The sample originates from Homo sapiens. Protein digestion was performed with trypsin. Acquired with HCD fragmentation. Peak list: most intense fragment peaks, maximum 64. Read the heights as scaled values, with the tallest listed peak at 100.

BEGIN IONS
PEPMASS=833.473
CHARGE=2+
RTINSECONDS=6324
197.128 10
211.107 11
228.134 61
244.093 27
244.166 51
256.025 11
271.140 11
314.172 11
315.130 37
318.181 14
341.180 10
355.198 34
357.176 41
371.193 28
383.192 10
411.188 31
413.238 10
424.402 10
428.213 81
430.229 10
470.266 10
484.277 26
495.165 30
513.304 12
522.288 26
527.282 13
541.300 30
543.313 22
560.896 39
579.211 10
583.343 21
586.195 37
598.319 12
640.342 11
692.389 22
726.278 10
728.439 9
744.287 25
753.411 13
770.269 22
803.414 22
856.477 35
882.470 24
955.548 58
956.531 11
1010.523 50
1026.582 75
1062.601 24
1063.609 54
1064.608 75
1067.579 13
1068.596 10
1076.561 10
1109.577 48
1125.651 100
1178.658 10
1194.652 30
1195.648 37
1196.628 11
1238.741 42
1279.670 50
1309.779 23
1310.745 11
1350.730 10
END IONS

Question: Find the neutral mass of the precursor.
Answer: 1664.931 Da = 2 × (m/z − 1.00728).

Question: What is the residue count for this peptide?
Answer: Its length is 16 residues.

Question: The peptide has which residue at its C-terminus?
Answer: Residue: lysine (K).

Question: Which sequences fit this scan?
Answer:
  INEAIVAVQ(deam)AIIADPK (confidence 0.99)

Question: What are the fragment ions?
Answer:
y2	244.166
y4	430.229
y5	543.313
y8	856.477
y9	955.548
y10	1026.582
y11	1125.651
y12	1238.741
y13	1309.779
b2	228.134
b3	357.176
b4	428.213
b5	541.300
y3-H2O	341.180
b2-NH3	211.107
b4-NH3	411.188
a5	513.304
EAI internal	314.172
NEA internal	315.130
AVQ(deam)A internal	371.193
EAIV internal	413.238

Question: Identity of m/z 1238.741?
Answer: m/z 1238.741 is assigned as y12, that is, the last 12 residues (IVAVQAIIADPK), charge 1+.

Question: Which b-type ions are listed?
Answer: b2, b3, b4 and b5.